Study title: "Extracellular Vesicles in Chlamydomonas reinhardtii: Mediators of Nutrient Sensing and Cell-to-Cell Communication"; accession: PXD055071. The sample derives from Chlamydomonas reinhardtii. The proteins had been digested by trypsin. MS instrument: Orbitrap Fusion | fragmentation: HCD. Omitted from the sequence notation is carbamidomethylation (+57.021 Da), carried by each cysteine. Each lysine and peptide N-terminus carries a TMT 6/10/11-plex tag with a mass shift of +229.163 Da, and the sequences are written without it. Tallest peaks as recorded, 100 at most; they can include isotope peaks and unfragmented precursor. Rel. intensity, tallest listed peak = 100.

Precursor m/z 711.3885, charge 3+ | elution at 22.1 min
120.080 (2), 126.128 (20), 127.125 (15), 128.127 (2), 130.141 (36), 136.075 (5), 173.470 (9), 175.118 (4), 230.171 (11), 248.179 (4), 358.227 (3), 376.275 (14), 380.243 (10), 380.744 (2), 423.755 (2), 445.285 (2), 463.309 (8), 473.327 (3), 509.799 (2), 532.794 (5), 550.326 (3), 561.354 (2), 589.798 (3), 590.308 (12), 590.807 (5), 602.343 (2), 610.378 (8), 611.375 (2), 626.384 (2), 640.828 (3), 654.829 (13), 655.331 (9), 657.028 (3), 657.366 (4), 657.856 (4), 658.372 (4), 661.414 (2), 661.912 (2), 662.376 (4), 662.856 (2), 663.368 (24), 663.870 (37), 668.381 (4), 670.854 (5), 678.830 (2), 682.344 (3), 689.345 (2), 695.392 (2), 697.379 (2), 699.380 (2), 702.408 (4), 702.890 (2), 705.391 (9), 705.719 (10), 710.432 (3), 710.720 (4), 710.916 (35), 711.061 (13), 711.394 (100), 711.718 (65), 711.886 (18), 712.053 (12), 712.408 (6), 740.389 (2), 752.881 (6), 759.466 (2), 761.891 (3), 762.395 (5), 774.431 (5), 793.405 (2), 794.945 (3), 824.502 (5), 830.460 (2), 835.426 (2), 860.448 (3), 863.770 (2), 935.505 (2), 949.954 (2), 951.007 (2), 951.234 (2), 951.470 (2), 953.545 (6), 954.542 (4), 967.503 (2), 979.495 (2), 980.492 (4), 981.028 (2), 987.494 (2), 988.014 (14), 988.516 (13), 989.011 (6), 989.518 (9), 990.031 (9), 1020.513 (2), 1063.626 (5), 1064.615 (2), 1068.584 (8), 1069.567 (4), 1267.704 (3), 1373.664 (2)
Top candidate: KGDSW[Dioxidation]DELTFSK (probable, 90%)
Calculated monoisotopic mass: 2131.1406 Da; Mass error: +1.4 ppm; Intensity explained: 30%; Bond coverage: 8 of 11; Protein: Pherophorin domain-containing protein (CHLRE_09g396100v5, A0A2K3DD77); Species: Chlamydomonas reinhardtii; Neutral mass: 2131.144 Da; Stretches of unproven order: K1-D3, L8-T9
What each peak is: 120.080 F immonium; 126.128 reporter ion; 127.125 reporter ion; 128.127 reporter ion; 130.141 reporter ion; 230.171 cleaved tag; 376.275 y1; 380.243 b3^2+; 380.744 b3^2+ iso1; 423.755 b4^2+; 463.309 y2; 532.794 b5^2+; 590.308 b6^2+; 590.807 b6^2+ iso1; 610.378 y3; 611.375 y3 iso1; 654.829 b7^2+; 655.331 b7^2+ iso1; 678.830 y9-17^2+; 705.391 precursor-18^3+; 752.881 b9-18^2+; 759.466 b3; 761.891 b9^2+; 762.395 b9^2+ iso1; 824.502 y5; 835.426 b10^2+; 953.545 y6; 954.542 y6 iso1; 1068.584 y7; 1373.664 y9